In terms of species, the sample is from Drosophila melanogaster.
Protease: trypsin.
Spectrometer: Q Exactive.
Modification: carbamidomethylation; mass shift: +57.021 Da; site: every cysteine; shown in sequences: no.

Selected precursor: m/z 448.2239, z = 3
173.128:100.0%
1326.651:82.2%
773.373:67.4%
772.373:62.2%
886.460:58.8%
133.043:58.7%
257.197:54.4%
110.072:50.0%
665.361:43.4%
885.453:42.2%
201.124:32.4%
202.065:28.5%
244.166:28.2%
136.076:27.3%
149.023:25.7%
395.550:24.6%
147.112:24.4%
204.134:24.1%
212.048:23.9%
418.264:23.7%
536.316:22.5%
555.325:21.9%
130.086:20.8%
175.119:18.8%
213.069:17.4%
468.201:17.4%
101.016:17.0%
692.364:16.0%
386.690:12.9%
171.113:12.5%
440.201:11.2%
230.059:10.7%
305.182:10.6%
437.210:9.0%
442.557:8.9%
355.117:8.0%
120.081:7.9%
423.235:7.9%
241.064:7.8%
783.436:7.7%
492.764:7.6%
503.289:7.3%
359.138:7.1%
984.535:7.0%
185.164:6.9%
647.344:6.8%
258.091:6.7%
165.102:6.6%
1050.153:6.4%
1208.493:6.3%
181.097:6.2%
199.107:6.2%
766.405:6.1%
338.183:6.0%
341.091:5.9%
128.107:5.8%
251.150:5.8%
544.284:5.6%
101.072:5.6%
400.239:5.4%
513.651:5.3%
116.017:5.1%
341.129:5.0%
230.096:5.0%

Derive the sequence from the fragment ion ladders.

Since the precursor at m/z 448.2239 has charge 3+, its neutral mass is 1341.650 Da.

y-ion ladder, read starting at the C-terminus, from H2O plus a proton (19.018):
y1 147.112: +128.094 = K
y2 204.134: +57.022 = G
y3 305.182: +101.048 = T
y4 418.264: +113.082 = L/I
y5 555.325: +137.061 = H
y7 772.373: +217.048 = perhaps C(+57.02) + G (order unknown)
y8 885.453: +113.080 = L/I
y9 984.535: +99.082 = V
Mass difference, last y ion to MH+: 358.12 = a gap, left open

Here is the b series, read from the N-terminus and starting from a proton (1.007):
b2 258.091: +257.084 = perhaps C(+57.02) + P, or E + Q (order unknown)
b3 359.138: +101.047 = T

Putting the steps together: <gap 257.084>TVL<gap 217.048>HLTGK. This is not a full sequence. L stands for leucine or isoleucine, which have the same mass.

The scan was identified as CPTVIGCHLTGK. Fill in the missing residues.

257.084: C[Carbamidomethyl]P, 257.083 by calculation
217.048: GC[Carbamidomethyl], 217.052 by calculation
Its calculated mass is 1341.653 Da, and the precursor gives 1341.650.

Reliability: confident, 99%
Ion assignments:
  110.072 imm. H
  130.086 y1-17
  133.043 a1
  147.112 y1
  201.124 y4-17^2
  204.134 y2
  230.096 a2
  258.091 b2
  305.182 y3
  341.129 b3-18
  355.117 internal GCH
  359.138 b3
  386.690 y7^2
  418.264 y4
  440.201 b4-18
  442.557 prec-17^3
  468.201 internal IGCH
  492.764 y9^2
  555.325 y5
  772.373 y7
  885.453 y8
  984.535 y9